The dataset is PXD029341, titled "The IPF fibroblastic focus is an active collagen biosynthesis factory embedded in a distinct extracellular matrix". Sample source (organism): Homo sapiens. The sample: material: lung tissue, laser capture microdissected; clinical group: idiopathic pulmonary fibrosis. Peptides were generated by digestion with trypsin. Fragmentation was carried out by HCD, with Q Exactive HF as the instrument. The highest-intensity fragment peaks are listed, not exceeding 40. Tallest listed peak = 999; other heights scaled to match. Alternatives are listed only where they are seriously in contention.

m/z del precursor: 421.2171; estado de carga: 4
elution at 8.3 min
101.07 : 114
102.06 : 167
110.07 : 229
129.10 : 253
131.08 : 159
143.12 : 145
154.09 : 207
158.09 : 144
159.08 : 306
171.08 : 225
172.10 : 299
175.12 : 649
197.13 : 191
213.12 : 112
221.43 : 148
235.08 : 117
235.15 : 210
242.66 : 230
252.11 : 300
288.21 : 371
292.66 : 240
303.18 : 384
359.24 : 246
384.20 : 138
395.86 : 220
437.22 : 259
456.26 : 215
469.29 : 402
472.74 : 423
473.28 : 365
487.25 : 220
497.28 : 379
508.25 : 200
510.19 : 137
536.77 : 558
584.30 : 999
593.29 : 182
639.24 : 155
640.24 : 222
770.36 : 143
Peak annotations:
175.12,y1 +R
303.18,y3 +GA
437.22,y9++
472.74,y10++ +A
508.25,y11++ +A
536.77,y12++ +G
593.29,y13++ +P(+15.99)
395.86,y13+++
384.20,b4
497.28,b5 +L
158.09,y1-NH3
469.29,a5
Top candidate: GRP(+15.99)GLP(+15.99)GAAGARGNDGAR
Confidence in the match: 35%